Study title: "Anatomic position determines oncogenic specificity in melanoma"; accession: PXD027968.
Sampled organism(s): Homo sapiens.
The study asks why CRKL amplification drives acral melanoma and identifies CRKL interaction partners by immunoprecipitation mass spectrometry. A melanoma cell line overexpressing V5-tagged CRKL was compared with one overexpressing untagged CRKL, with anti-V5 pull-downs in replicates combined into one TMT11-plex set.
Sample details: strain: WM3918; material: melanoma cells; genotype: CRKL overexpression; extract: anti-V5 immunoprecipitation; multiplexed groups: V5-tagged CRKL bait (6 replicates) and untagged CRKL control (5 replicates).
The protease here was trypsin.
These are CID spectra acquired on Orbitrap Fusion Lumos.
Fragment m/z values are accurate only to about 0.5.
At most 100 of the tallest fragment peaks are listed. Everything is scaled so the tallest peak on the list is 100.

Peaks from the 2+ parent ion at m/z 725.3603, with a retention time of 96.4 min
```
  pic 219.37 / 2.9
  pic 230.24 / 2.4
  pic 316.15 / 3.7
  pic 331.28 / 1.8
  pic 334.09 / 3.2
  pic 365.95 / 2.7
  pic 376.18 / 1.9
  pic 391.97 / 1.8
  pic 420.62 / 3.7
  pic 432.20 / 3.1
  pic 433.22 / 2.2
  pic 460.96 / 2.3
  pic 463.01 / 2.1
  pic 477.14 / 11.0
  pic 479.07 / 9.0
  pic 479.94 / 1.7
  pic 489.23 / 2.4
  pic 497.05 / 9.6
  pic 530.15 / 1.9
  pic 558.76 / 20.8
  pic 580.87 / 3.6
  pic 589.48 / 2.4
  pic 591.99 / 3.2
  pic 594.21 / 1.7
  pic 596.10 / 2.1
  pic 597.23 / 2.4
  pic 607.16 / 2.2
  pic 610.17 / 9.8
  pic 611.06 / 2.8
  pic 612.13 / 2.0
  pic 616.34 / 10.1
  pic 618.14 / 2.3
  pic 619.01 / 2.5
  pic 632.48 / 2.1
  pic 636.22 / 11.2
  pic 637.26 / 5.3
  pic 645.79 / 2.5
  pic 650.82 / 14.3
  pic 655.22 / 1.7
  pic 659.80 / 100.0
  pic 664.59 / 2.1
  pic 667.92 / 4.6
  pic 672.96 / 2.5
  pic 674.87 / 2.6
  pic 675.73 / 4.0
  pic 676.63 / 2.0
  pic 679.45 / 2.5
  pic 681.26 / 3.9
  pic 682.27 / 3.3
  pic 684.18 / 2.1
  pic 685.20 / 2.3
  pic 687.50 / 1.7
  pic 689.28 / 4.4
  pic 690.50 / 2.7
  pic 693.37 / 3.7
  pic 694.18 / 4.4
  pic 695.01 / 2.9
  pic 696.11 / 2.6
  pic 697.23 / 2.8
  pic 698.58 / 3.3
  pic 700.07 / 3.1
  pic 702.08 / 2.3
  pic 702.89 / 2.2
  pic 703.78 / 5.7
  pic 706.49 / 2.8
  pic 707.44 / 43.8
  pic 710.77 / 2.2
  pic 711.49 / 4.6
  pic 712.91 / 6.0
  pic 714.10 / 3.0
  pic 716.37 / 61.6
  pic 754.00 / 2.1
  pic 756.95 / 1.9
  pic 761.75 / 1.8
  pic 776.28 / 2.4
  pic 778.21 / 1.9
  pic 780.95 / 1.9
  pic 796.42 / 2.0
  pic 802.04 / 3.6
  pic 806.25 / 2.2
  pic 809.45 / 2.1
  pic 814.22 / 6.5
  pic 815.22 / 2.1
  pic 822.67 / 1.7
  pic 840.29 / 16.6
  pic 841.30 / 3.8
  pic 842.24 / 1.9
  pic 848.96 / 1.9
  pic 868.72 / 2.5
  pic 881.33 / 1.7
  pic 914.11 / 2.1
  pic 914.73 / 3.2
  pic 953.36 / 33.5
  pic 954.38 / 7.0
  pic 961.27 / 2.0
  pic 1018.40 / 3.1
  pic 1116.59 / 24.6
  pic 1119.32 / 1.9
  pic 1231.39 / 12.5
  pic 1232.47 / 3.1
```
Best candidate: (tmt)-TTGFGM(ox)IYDSL
Assignment confidence: 99%
Modifications: a TMT 6/10/11-plex tag on the N-terminus and oxidation on M6; Formula: C62[13C]4H101N12[15N]O21S; Monoisotopic mass: 1448.7060 Da; Share of listed intensity explained: 38%; Backbone bonds with an ion: 8 of 10; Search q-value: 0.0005; Organism: Homo sapiens; Cleavage: one end was not made by the enzyme; Order taken from the database: T1-T2, S10-L11
Fragment annotation:
334.09 y_3
432.20 b_2
479.07 y_4-H2O
479.94 y_4-H2O 13C
489.23 b_3
497.05 y_4
610.17 y_5
611.06 y_5 13C
618.14 b_4-H2O
636.22 b_4
637.26 b_4 13C
693.37 b_5
716.37 precursor-H2O^2
814.22 y_7
815.22 y_7 13C
840.29 b_6
841.30 b_6 13C
953.36 b_7
954.38 b_7 13C
961.27 y_8
1018.40 y_9
1116.59 b_8
1231.39 b_9
1232.47 b_9 13C